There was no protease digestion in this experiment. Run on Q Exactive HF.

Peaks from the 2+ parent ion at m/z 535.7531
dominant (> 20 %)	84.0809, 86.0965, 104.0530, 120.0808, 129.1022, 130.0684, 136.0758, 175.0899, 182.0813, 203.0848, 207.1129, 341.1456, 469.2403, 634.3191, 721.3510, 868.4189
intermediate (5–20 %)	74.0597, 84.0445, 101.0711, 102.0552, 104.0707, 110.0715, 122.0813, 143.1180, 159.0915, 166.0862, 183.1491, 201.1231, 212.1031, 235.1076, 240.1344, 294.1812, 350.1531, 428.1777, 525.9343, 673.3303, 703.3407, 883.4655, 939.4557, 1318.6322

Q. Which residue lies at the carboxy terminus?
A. The residue is phenylalanine (F).

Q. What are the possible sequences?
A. {"MAFSPNEKF": "99%"}

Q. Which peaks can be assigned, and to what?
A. 84.0445: immonium E-H2O, 84.0809: immonium K-NH3, 102.0552: immonium E, 104.0530: immonium M, 120.0808: immonium F, 166.0862: y(1), 175.0899: a(2), 203.0848: b(2), 207.1129: int FS-CO, 212.1031: int PN, 235.1076: int FS, 294.1812: y(2), 341.1456: int PNE, 350.1531: b(3), 428.1777: int SPNE, 469.2403: int PNEK, 634.3191: y(5), 703.3407: y(6)-H2O, 721.3510: y(6), 868.4189: y(7), 939.4557: y(8)